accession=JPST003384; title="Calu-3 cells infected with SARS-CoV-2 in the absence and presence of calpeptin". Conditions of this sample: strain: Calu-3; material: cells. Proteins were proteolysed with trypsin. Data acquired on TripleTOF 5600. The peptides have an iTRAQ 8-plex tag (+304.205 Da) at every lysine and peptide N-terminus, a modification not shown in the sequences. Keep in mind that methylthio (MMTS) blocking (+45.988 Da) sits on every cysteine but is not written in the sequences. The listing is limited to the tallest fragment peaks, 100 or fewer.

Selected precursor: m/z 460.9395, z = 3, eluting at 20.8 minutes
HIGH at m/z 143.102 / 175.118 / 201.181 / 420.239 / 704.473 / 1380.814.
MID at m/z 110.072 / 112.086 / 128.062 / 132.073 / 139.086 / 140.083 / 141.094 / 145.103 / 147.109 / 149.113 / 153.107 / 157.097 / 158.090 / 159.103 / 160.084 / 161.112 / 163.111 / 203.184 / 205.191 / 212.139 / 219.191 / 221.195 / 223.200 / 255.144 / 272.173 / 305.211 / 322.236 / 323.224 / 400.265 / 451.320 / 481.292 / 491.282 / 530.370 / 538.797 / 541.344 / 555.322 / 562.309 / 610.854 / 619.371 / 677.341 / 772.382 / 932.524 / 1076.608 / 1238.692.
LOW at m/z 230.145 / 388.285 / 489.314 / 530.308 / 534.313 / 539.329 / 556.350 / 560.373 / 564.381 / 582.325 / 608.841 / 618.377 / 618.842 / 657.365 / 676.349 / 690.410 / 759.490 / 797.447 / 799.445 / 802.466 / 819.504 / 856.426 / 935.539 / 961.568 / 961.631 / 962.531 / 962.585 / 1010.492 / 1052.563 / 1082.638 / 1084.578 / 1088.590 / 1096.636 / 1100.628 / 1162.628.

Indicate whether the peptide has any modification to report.
Modifications to report: none.

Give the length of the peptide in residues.
The peptide is 7 residues long.

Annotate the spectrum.
175.118: y1+; 272.173: y2+; 704.473: y3+; 819.504: y4+; 961.568: y6+; 481.292: y6++; 420.239: b1+; 491.282: b2+; 562.309: b3+; 677.341: b4+; 555.322: b5++; 158.090: y1-NH3+; 255.144: y2-NH3+; 802.466: y4-NH3+; 534.313: a3+; 1380.814: parent+; 619.371: ADK internal; 690.410: AADK internal; 112.086: imm R-NH3; 305.211: cleaved tag

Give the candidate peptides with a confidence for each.
DAADKPR
Confidence: 99%

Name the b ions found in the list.
b1, b2, b3, b4 and b5.

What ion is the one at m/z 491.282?
The signal at m/z 491.282 is annotated b2+: the first 2 residues (DA), charge 1+.

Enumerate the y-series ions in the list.
y1, y2, y3, y4 and y6.